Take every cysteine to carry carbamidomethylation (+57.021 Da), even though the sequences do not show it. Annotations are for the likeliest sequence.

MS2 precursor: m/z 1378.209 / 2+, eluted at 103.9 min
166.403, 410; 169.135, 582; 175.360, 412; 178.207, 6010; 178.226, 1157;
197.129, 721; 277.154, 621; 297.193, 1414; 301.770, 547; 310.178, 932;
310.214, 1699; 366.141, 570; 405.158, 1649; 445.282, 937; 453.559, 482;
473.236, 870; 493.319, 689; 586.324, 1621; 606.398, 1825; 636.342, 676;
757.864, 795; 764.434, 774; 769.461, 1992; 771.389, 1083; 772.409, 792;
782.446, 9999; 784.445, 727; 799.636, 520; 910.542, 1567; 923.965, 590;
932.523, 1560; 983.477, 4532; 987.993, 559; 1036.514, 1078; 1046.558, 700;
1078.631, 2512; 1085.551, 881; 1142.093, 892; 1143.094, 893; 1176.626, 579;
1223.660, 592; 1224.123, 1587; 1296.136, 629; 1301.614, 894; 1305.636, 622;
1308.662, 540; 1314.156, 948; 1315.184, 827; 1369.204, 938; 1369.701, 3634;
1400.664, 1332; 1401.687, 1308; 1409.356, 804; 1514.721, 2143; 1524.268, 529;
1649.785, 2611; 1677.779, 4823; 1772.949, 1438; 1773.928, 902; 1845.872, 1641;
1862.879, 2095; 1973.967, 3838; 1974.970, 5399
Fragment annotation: 782.446 -> y6, 1974.970 -> b17+i, 1677.779 -> b14, 983.477 -> b8, 1973.967 -> b17, 1369.701 -> precursor-NH3²⁺, 1649.785 -> a14, 1078.631 -> y9, 1514.721 -> b13, 606.398 -> PAKPVL internal, 310.214 -> PVL internal, 405.158 -> b3, 1845.872 -> b16, 586.324 -> y4, 910.542 -> y7, 1772.949 -> y15, 297.193 -> PAK internal, 1400.664 -> b12, 771.389 -> b6, 1369.204 -> precursor-H2O²⁺, 310.178 -> y2, 1301.614 -> b11, 1142.093 -> b20²⁺, 1085.551 -> b19²⁺, 473.236 -> y3, 757.864 -> b13²⁺, 197.129 -> PV internal, 636.342 -> PVLYY internal, 1296.136 -> b22-H2O²⁺, 277.154 -> LY internal, 169.135 -> PV-CO internal
ID: CPFPLRPDNGFVNYPAKPVLYYK (prob. 99%)
Modified residues: only the fixed ones
Share of listed intensity explained: 66%
Bonds covered: 12 of 22
Observed mass: 2754.403 Da
Order not shown by the fragments: C1-F3, P4-R6, P7-D8, N9-F11, P15-A16, P18-V19, Y22-K23

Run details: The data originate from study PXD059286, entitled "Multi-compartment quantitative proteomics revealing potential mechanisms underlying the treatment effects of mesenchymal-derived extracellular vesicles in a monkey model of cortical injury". The sample was taken from Macaca mulatta. The proteins were cleaved with trypsin. These are HCD spectra acquired on Orbitrap Fusion Lumos.